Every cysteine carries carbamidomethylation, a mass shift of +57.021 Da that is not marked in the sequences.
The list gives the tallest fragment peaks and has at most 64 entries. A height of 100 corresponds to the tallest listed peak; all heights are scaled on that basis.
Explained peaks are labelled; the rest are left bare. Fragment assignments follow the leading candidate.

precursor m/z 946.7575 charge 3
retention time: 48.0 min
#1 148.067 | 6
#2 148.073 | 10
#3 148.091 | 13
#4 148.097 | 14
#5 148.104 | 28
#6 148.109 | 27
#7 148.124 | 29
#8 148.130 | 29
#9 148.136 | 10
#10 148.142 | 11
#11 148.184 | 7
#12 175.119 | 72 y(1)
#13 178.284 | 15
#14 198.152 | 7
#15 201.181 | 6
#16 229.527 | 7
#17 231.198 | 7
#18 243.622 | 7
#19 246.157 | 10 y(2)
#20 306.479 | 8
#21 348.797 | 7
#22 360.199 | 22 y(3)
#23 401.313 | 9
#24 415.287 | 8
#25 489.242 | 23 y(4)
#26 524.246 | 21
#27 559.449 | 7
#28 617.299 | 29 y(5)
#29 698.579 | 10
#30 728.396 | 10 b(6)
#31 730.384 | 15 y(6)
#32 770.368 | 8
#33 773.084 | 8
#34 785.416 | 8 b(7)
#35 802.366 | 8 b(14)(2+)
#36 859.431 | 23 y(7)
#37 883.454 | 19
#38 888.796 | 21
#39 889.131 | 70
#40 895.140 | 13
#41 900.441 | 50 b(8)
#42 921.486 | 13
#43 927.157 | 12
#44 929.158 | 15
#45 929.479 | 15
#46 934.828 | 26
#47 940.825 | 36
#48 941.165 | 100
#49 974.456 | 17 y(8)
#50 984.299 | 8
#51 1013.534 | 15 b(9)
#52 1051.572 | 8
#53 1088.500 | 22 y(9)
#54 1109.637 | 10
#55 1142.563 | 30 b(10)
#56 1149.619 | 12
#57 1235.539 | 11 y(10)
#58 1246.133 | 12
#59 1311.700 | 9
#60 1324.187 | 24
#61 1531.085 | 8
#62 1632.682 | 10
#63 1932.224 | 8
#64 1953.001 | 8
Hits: {"ELRETVGDLEAM(ox)NEM(ox)NDELQENAR": "99%"}
Modifications: oxidation on M12 and oxidation on M15; Share of listed intensity explained: 32%; Protein: Dynactin subunit 1 (DCTN1, Q14203); Species: Homo sapiens; Measured neutral mass: 2837.251 Da

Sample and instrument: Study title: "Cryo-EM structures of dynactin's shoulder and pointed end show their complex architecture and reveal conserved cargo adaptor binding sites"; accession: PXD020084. Taxonomy: Homo sapiens. Protein cleavage by trypsin. Measurements were performed with Orbitrap Fusion Lumos as the instrument.